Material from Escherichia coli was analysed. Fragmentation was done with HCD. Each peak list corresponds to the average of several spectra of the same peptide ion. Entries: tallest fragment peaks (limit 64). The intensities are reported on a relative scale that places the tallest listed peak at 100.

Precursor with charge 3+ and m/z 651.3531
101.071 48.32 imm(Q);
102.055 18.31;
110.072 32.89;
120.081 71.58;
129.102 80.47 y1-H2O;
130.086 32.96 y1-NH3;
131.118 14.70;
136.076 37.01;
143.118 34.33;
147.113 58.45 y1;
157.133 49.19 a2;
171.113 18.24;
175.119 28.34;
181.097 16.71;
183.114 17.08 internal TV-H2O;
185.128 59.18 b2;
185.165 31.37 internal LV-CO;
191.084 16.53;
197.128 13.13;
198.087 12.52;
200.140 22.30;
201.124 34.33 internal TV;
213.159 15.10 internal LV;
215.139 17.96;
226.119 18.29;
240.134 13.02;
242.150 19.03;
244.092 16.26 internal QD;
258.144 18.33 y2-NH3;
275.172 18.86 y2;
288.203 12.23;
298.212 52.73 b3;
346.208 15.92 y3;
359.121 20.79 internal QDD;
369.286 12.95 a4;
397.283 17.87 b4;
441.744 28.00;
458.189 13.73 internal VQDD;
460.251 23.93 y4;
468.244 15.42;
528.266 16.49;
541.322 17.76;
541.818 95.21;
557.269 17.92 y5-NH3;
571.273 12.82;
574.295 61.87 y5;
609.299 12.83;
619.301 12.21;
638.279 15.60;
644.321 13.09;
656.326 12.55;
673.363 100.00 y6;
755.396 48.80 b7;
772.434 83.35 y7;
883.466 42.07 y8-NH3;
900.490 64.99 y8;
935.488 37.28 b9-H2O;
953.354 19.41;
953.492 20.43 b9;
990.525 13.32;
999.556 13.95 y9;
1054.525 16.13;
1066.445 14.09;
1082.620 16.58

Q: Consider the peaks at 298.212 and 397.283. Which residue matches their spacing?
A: The residue matching the gap of 99.071 is valine (V), residue mass 99.068.

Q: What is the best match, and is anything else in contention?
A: LALVQDDPTVQVVNNAQK (near certain)